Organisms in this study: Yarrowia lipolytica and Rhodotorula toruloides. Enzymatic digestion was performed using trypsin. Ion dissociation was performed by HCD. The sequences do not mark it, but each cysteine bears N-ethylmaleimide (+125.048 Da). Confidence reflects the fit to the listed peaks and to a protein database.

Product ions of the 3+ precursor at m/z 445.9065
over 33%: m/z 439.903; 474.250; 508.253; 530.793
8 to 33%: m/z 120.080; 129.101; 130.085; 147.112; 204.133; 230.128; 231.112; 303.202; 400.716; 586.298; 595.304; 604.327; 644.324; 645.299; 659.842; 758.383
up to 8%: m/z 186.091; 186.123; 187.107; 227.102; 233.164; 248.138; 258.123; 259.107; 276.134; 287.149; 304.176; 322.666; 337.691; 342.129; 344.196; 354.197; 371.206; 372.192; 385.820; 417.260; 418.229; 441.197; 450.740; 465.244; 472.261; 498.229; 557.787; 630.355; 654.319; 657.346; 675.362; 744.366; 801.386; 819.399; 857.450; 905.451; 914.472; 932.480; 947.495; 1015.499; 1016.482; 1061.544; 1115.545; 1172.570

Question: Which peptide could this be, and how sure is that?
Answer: QFLFRPEDVGK
P(correct): 0.99

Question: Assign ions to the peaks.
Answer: 120.080 = imm F, 129.101 = y1-H2O, 130.085 = y1-NH3, 147.112 = y1, 186.123 = y2-H2O, 187.107 = y2-NH3, 204.133 = y2, 227.102 = int. PE, 248.138 = a2, 258.123 = b2-H2O, 259.107 = b2-NH3, 276.134 = b2, 303.202 = y3, 304.176 = int. FR, 322.666 = y6²⁺, 337.691 = b5-H2O²⁺, 342.129 = int. PED, 354.197 = y9³⁺, 371.206 = b3-H2O, 372.192 = b3-NH3, 400.716 = y7²⁺, 417.260 = int. LFR, 418.229 = y4, 439.903 = precursor-H2O³⁺, 441.197 = int. PEDV, 450.740 = b7-H2O²⁺, 465.244 = y8-H2O²⁺, 474.250 = y8²⁺, 498.229 = int. RPED, 508.253 = b8-H2O²⁺, 530.793 = y9²⁺, 557.787 = b9-H2O²⁺, 586.298 = b10-H2O²⁺, 595.304 = b10²⁺, 604.327 = y10²⁺, 644.324 = y6, 675.362 = b5-NH3, 947.495 = y8, 1015.499 = b8-H2O, 1016.482 = b8-NH3, 1115.545 = b9-NH3, 1172.570 = b10-NH3